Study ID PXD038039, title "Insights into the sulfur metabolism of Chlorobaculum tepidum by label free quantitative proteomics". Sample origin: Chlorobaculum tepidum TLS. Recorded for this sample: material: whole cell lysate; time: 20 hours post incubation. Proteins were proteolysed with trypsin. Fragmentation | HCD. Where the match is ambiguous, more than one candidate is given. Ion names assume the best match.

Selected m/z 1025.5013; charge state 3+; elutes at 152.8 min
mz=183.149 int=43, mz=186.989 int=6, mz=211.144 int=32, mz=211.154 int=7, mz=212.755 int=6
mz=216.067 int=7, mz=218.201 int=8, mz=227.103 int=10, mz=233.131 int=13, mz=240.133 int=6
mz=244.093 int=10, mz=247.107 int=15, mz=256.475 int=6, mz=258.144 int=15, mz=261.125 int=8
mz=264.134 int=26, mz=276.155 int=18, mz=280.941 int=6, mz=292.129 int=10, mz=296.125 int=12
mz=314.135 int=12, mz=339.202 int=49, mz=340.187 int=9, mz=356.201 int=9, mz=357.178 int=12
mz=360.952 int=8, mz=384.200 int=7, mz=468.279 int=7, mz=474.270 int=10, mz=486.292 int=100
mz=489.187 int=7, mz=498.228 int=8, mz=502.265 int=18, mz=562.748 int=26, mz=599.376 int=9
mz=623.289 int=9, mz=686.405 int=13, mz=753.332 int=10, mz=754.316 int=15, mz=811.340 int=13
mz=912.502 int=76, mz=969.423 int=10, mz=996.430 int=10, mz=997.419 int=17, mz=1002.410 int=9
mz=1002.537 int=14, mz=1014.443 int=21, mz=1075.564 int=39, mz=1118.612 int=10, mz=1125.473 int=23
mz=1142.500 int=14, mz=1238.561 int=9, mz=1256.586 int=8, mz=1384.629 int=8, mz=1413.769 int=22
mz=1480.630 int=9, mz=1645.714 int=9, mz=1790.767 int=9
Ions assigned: internal PL-CO 183.149, internal PL 211.144, internal PE 227.103, internal EN 244.093, y2-H2O 258.144, internal YP 261.125, a2 264.134, y2 276.155, b2 292.129, internal PES-H2O 296.125, internal PES 314.135, internal PLQ 339.202, internal PIE 340.187, internal IEN 357.178, y4-H2O 468.279, y4 486.292, internal YPLQ 502.265, b9-H2O++ 562.748, y5 599.376, y6 686.405, b6-H2O 753.332, b6-NH3 754.316, b7-NH3 811.340, y8 912.502, b8-H2O 996.430, b8-NH3 997.419, b8 1014.443, y9 1075.564, b9-NH3 1125.473, b9 1142.500, b20++ 1238.561, b11 1384.629, y12 1413.769
Putative peptide: QYLNHDGWQIENYPLQYPESLPIEK
Chance of being right: 90%
PTMs: none
Formula: C142H204N34O43
Calculated monoisotopic mass: 3073.4822 Da
Matched intensity: 77%
Bond coverage: 11 of 24
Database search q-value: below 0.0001
Protein match: Glycogen phosphorylase family protein (CT1596, Q8KC30)
Residues: 148-172
Organism: Chlorobaculum tepidum
Measured neutral mass: 3073.482 Da